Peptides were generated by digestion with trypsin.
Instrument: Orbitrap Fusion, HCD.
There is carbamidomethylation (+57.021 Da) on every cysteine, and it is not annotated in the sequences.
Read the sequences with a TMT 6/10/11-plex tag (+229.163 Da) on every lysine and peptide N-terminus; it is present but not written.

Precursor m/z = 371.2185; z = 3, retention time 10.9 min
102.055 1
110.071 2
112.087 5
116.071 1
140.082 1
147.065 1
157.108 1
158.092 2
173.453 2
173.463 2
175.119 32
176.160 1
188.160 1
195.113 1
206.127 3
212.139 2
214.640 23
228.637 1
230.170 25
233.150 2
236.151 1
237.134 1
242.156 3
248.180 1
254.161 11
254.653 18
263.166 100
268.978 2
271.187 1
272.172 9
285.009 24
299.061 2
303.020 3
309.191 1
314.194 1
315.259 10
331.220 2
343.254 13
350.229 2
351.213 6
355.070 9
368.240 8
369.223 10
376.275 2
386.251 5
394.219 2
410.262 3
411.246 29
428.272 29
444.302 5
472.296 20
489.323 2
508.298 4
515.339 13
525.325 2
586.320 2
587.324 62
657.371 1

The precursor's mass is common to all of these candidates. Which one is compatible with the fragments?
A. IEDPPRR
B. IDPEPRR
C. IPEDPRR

Choice A (IEDPPRR). The counts of b and y ions that match are 9 for A, 5 for B and 5 for C.

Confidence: 0.99
Peak labels:
102.055	imm(E)
112.087	imm(R-17)
157.108	y1-18
158.092	y1-17
175.119	y1
195.113	int PP
206.127	y3-17^2+
214.640	y3^2+
230.170	intact tag
254.161	int PR
254.653	y4-17^2+
263.166	y4^2+
314.194	y2-17
315.259	a1
331.220	y2
343.254	b1
351.213	int PPR
410.262	y3-18
411.246	y3-17
428.272	y3
444.302	a2
472.296	b2
508.298	y4-17
525.325	y4
587.324	b3